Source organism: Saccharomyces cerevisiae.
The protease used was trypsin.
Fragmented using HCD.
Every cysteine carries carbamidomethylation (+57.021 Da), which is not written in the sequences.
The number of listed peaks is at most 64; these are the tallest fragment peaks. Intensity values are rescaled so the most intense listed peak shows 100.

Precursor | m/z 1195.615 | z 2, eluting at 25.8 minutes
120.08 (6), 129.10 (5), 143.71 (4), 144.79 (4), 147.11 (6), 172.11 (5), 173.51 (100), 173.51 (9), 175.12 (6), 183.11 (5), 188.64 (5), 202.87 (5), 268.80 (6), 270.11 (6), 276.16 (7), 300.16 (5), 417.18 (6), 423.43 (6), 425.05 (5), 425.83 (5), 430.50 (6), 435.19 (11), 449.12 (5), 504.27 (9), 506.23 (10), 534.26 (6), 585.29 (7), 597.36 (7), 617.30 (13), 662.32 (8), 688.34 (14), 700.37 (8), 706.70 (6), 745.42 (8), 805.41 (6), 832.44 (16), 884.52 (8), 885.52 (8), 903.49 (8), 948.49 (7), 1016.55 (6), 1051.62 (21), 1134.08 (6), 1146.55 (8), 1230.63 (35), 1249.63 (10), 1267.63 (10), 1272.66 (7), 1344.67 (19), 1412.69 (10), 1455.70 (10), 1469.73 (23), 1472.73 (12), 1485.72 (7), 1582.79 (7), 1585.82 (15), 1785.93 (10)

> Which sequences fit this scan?
ASEFAVSLLQNPETASQIDIEK [99%]

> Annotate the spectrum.
y1 +K = 147.11 | y2 +E = 276.16 | y4 +DI = 504.27 | y6 +QI = 745.42 | y7 +S = 832.44 | y8 +A = 903.49 | y11 +PET = 1230.63 | y12 +N = 1344.67 | y13 +Q = 1472.73 | y14 +L = 1585.82 | y16 +SL = 1785.93 | b4 = 435.19 | b5 +A = 506.23 | b8 +VSL = 805.41 | y1-H2O = 129.10 | y13-NH3 = 1455.70 | b3-H2O = 270.11 | b4-H2O = 417.18 | b14-H2O = 1469.73 | imm. F = 120.08